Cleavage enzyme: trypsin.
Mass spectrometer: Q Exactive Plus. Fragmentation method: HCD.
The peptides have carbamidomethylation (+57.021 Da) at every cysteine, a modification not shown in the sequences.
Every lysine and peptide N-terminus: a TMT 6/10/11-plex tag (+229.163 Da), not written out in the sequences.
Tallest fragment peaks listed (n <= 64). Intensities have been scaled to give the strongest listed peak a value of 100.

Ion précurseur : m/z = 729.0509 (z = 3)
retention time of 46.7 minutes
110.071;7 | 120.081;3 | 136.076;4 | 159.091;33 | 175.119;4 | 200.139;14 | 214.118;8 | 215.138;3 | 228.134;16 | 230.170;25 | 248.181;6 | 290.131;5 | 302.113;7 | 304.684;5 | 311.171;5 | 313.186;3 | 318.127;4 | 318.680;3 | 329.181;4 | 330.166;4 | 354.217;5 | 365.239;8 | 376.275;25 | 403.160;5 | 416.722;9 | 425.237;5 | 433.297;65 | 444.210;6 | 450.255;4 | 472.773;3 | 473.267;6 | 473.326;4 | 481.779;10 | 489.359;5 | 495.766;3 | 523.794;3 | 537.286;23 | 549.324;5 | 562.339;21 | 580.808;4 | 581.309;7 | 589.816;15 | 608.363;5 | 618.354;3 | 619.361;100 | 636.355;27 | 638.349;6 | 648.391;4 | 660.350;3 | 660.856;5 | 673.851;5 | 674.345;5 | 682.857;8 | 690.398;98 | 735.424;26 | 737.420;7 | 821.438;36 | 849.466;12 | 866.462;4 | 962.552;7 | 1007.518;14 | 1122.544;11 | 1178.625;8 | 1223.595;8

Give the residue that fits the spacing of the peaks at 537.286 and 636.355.
The step is 99.069; valine (V) has residue mass 99.068 and matches it.

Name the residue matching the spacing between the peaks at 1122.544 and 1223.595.
The difference is 101.051, which corresponds to threonine (T), residue mass 101.048.

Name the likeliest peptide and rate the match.
SGYVVNLTDWMAGEGK 0.99

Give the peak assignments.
{"376.275": "y1", "433.297": "y2", "562.339": "y3", "619.361": "y4", "690.398": "y5", "821.438": "y6", "1007.518": "y7", "1122.544": "y8", "1223.595": "y9", "537.286": "b3", "636.355": "b4", "735.424": "b5", "849.466": "b6", "962.552": "b7", "1178.625": "b9", "608.363": "a4", "200.139": "int NL-CO", "214.118": "int VN", "215.138": "int LT", "228.134": "int NL", "290.131": "int WM-CO", "302.113": "int DW", "311.171": "int NLT-H2O", "313.186": "int VVN", "318.127": "int WM", "329.181": "int NLT", "330.166": "int LTD", "403.160": "int TDW", "444.210": "int NLTD", "136.076": "immonium Y", "159.091": "immonium W", "230.170": "whole tag"}

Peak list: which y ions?
y1, y2, y3, y4, y5, y6, y7, y8 and y9.

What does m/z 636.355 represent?
m/z 636.355, ion b4, the first 4 residues (SGYV), charge 1+.

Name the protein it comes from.
Carbohydrate ABC transporter substrate-binding protein (DQK91_16830, A0A6P1ZCR0), residues 142 to 157; the same sequence is also encoded elsewhere (other genes: 1).